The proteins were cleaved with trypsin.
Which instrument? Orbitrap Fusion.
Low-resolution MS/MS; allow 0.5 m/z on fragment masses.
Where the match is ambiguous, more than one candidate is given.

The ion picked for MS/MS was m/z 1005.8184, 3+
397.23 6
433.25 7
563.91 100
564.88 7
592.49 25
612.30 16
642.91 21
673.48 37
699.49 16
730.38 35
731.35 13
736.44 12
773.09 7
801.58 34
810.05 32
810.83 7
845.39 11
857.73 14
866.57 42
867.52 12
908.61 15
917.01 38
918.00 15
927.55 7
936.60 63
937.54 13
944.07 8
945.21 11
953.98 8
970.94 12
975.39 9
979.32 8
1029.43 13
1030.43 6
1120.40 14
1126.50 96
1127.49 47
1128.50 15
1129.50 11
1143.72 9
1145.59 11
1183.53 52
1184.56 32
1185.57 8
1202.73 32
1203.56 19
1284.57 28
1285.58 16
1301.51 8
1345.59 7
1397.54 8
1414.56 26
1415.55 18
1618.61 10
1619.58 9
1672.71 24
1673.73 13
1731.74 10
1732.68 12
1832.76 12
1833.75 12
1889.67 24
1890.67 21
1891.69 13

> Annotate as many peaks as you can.
433.25 (y4), 563.91 (y11^2), 592.49 (y12^2), 612.30 (b5), 642.91 (y13^2), 699.49 (y14^2), 730.38 (y7), 731.35 (y7 13C), 736.44 (b13^2), 773.09 (y15^2), 801.58 (y16^2), 810.05 (b14^2), 845.39 (y8), 866.57 (b15^2), 917.01 (b16^2), 936.60 (b17-18^2), 944.07 (y19^2), 945.21 (b17^2), 1029.43 (y10), 1030.43 (y10 13C), 1126.50 (y11), 1127.49 (y11 13C), 1143.72 (b21^2), 1145.59 (y22^2), 1183.53 (y12), 1184.56 (y12 13C), 1202.73 (y23^2), 1284.57 (y13), 1285.58 (y13 13C), 1301.51 (b11), 1397.54 (b12-17 or y14), 1414.56 (b12), 1415.55 (b12 13C), 1618.61 (b14), 1619.58 (b14 13C), 1731.74 (b15), 1732.68 (b15 13C), 1832.76 (b16), 1833.75 (b16 13C), 1889.67 (b17), 1890.67 (b17 13C)

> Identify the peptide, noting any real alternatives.
  IEQQINC(cam)DQGDIGFITGPPSDPSLTGQK: firm, 99%

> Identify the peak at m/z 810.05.
Identity of m/z 810.05: b14^2 - the first 14 residues (IEQQINCDQGDIGF), charge 2+.

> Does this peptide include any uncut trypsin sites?
None were missed.

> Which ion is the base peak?
The ion at m/z 563.91 is y11^2, corresponding to the last 11 residues (PPSDPSLTGQK), charge 2+.